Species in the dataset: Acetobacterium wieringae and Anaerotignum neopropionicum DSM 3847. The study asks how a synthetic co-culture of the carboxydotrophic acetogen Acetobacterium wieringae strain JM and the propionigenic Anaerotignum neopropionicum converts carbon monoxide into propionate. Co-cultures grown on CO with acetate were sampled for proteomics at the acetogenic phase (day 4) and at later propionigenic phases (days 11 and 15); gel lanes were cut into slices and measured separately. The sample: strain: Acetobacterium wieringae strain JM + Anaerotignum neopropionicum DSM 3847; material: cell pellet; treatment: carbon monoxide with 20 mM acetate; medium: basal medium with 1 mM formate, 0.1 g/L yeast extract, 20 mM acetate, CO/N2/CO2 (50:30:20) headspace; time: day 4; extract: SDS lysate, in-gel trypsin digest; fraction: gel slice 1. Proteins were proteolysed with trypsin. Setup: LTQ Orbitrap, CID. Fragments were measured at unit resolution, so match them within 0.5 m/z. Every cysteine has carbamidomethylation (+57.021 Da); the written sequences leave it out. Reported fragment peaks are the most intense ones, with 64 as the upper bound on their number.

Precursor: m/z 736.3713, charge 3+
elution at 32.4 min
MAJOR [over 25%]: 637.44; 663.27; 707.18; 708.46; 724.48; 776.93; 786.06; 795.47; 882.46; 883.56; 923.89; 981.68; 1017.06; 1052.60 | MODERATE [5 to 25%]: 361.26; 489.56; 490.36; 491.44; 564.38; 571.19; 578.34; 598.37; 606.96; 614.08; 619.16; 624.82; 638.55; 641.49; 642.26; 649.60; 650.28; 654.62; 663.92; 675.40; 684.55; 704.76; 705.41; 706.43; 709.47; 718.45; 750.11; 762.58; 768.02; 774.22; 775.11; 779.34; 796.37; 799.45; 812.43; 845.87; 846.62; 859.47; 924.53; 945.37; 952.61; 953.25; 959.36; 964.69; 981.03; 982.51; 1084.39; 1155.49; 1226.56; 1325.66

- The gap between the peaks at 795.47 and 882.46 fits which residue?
  The residue matching the gap of 86.99 is serine (S), residue mass 87.03.

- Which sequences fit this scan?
  IKVTEIDCPVAVSSAFEGER 99%

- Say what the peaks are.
  y3 361.26, y4 490.36, b10²⁺ 578.34, b11²⁺ 614.08, y12²⁺ 624.82, y5 637.44, y5 13C 638.55, b12-H2O²⁺ 654.62, b12²⁺ 663.27, b6 684.55, b13²⁺ 707.18, y6 708.46, y6 13C 709.47, y14²⁺ 762.58, b15-H2O²⁺ 776.93, b15²⁺ 786.06, y7 795.47, y7 13C 796.37, b7 799.45, b16²⁺ 859.47, y8 882.46, b17²⁺ 923.89, b18²⁺ 952.61, y9 981.68, y9 13C 982.51, b19²⁺ 1017.06, y10 1052.60